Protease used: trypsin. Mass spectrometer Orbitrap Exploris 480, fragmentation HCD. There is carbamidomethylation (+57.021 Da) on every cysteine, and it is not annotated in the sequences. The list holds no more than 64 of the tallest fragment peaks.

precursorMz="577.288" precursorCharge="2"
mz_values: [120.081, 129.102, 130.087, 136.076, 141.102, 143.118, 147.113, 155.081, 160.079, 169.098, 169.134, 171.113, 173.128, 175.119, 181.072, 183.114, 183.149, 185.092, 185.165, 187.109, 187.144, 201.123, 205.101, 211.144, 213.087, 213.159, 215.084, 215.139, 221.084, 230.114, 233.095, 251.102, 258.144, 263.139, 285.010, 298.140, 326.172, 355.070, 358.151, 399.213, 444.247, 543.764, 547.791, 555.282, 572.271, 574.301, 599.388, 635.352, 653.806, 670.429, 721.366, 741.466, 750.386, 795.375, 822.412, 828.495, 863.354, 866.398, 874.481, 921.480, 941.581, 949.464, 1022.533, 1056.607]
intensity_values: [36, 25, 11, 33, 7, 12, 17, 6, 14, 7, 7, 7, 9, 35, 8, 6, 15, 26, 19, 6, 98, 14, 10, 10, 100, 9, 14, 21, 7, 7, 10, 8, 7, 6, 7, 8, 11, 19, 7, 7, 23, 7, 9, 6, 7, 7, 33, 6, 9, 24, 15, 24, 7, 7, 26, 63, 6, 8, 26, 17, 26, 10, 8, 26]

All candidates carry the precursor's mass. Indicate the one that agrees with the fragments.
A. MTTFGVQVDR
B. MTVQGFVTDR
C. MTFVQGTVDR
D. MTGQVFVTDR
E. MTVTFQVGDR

E fits best. Matched fragment ions of the b and y series: 4 for A, 5 for B, 4 for C, 4 for D and 7 for E.

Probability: 99%
Peak labels:
F immonium	120.081
y1	175.119
a2	205.101
b2-H2O	215.084
b2	233.095
y5	574.301
y6	721.366
y7	822.412
y8	921.480
y9	1022.533